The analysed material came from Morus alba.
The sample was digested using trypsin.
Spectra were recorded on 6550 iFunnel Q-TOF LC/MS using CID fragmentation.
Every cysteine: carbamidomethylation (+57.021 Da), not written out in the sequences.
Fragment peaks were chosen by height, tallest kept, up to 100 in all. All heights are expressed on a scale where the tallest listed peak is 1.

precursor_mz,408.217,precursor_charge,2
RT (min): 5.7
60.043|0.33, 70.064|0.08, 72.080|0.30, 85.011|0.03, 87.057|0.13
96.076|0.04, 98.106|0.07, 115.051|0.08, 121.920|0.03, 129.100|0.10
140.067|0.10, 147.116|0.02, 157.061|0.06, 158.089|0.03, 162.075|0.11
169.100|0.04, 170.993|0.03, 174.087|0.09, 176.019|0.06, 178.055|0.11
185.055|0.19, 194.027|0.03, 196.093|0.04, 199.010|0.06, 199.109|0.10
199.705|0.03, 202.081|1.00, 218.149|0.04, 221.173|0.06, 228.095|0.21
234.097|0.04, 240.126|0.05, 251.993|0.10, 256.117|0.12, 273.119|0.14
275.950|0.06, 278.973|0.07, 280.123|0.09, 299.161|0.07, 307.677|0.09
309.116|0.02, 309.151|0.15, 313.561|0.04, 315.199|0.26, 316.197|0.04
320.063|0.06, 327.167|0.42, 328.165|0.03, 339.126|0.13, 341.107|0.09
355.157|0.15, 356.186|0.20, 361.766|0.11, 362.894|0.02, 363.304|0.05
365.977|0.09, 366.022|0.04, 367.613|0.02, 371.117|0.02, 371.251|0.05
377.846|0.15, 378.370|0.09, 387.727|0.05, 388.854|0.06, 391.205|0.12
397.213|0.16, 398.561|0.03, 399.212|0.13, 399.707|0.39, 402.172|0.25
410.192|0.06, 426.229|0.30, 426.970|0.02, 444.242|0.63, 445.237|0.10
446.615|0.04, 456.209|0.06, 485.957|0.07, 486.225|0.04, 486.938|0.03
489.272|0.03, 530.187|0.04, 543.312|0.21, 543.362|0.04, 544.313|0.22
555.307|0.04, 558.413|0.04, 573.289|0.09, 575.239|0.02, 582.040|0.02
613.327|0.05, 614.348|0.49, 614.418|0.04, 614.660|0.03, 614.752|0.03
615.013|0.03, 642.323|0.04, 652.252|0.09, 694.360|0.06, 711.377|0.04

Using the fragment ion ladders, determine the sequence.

In neutral form, the 2+ precursor at m/z 408.217 has a mass of 814.419 Da.

Series: y; read from: C-terminus; start: water plus a proton (19.018):
y1 147.116: +128.098 = K
y2 218.149: +71.033 = A
y3 315.199: +97.050 = P
y4 444.242: +129.043 = E
y5 543.312: +99.070 = V
y6 614.348: +71.036 = A
Gap from the last y ion to MH+: 201.08 = tentatively N + S, order unknown

Starting from a proton (1.007), the b series reads from the N-terminus:
b2 202.081: +201.074 = tentatively N + S, order unknown
b3 273.119: +71.038 = A

Result: (201.074 Da)AVEPAK, incomplete where a mass is shown.

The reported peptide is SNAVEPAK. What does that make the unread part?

Gap 201.074 -> SN (201.075)
Peptide mass: 814.418 Da (calculated).

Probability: 0.99
Assignments: b2 at 202.08, y4 at 444.24, y6 at 614.35, p-NH3++ at 399.71, a1 at 60.04, immonium V at 72.08, y4-H2O at 426.23, y3 at 315.20, y5 at 543.31, y7-NH3++ at 356.19, b2-NH3 at 185.06, b4-NH3 at 355.16, b3 at 273.12, p-H2O++ at 399.21, y1-H2O at 129.10, y6++ at 307.68, a2 at 174.09, immonium P at 70.06, y6-NH3++ at 299.16, y2 at 218.15, y7-NH3 at 711.38, y1 at 147.12